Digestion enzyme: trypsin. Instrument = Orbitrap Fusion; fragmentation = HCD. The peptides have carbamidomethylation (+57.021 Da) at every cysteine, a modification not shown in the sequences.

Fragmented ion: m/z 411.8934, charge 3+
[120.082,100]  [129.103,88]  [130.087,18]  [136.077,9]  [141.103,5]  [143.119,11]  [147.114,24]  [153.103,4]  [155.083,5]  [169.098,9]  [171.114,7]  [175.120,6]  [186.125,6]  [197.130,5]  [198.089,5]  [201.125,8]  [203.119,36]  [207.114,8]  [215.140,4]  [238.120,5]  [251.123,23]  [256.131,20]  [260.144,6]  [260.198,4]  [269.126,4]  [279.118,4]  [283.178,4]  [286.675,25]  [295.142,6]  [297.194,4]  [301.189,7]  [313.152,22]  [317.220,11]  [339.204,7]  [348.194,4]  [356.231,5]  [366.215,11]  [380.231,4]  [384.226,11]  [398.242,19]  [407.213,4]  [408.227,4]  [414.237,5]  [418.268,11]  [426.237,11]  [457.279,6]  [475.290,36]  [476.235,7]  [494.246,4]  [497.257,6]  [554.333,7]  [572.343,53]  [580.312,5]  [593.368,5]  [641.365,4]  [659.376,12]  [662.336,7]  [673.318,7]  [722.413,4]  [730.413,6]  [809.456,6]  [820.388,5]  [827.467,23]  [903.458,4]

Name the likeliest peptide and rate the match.
FMKPASPGTGIK, near certain, 99%

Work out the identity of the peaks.
147.11: y1 | 260.20: y2 | 317.22: y3 | 418.27: y4 | 475.29: y5 | 572.34: y6 | 286.68: y6²⁺ | 659.38: y7 | 730.41: y8 | 827.47: y9 | 414.24: y9²⁺ | 279.12: b2 | 407.21: b3 | 662.34: b6 | 129.10: y1-H2O | 130.09: y1-NH3 | 201.13: y4-NH3²⁺ | 457.28: y5-H2O | 554.33: y6-H2O | 641.37: y7-H2O | 809.46: y9-H2O | 251.12: a2 | 141.10: PA-CO internal | 143.12: GI-CO internal | 155.08: PG internal | 169.10: PA internal | 171.11: GI internal | 238.12: PAS-H2O internal | 256.13: PAS internal | 260.14: MK internal | 297.19: KPA internal | 313.15: ASPG internal | 384.23: KPAS internal | 426.24: PGTGI internal | 120.08: imm(F)

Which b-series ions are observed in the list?
b2, b3 and b6.

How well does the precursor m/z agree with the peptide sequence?
Calc. m/z 411.8935, error -0.3 ppm.

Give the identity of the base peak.
mz=120.082; ion=imm(F); description=the immonium ion of phenylalanine